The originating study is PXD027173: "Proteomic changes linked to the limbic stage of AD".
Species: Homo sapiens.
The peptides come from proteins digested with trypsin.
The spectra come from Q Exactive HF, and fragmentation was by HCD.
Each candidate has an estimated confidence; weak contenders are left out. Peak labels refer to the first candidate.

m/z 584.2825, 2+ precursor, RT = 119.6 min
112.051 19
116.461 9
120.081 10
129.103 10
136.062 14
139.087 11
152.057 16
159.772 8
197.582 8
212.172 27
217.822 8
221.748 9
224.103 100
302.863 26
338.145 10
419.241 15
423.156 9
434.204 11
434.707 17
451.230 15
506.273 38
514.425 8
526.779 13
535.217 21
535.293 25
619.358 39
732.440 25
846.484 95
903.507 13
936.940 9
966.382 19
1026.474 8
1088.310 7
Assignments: 120.081 (F immonium), 224.103 (b3-H3PO4), 338.145 (b4-H3PO4), 419.241 (y3), 451.230 (b5-H3PO4), 506.273 (y4), 535.293 (precursor-H3PO4^2), 619.358 (y5), 732.440 (y6), 846.484 (y7), 903.507 (y8)
Proposed peptide: S(+79.97)PGNLLSFPR - very strong
PTMs: phosphorylation on S1; Calculated mass: 1166.5485 Da; Mass error: +1.6 ppm; Explained intensity: 57%; Bond coverage: 6 of 9; Neutral mass: 1166.550 Da; Residues the ladder does not order: S1-P2, F8-R10